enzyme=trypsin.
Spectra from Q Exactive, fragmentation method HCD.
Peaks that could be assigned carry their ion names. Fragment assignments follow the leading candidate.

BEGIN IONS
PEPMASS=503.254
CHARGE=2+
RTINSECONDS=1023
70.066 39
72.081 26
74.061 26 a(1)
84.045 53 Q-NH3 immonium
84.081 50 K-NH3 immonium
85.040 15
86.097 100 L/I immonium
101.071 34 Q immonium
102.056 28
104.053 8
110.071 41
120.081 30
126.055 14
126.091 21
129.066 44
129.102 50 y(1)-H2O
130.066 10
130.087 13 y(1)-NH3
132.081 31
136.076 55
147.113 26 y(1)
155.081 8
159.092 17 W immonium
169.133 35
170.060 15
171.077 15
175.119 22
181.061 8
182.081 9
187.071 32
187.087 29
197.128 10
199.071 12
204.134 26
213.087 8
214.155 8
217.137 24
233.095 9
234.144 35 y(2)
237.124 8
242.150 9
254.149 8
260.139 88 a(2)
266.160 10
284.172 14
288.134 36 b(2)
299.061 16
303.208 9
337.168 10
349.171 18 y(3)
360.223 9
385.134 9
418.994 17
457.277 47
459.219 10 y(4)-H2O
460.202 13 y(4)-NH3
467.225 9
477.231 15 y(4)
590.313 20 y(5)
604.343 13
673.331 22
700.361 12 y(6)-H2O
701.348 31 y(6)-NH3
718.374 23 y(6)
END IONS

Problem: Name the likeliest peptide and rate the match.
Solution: TWQIQDSK
Assignment confidence: high
Could also be: none